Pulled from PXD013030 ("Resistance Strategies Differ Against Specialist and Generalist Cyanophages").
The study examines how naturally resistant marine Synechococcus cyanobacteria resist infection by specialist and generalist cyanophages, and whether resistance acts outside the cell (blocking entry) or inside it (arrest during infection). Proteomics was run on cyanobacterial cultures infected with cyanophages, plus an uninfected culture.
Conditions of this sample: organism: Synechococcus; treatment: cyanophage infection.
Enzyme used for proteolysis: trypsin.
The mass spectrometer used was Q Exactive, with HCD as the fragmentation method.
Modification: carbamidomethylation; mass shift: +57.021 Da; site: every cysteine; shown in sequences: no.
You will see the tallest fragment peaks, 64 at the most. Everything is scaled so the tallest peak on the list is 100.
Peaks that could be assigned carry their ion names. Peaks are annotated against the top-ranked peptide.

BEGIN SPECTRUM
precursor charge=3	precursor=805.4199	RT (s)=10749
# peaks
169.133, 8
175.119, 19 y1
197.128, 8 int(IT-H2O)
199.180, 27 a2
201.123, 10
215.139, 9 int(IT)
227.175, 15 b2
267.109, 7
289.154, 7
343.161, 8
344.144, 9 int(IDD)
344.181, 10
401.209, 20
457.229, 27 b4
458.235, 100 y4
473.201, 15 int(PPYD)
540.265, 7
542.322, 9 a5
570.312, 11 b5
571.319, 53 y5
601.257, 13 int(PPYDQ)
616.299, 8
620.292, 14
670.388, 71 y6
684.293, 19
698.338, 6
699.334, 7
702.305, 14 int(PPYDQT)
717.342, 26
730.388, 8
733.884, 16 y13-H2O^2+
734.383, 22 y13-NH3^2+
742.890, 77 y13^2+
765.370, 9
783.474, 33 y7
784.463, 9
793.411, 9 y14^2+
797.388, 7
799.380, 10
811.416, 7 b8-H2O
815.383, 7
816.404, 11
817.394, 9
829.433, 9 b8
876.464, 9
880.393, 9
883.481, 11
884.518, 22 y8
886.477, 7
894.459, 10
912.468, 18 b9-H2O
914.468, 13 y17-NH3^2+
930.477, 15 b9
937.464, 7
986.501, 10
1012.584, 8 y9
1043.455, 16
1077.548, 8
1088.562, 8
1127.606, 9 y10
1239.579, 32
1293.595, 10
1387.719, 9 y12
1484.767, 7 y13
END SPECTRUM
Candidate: LIDDITGTTPPYDQTIVLGPER, firm, 99%
Mods: none
Chemical formula: C107H172N26O37
Theoretical neutral mass: 2413.2377 Da
Precursor mass error: +0.1 ppm
Bond coverage: 14 of 21
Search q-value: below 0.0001
Precursor neutral mass: 2413.238 Da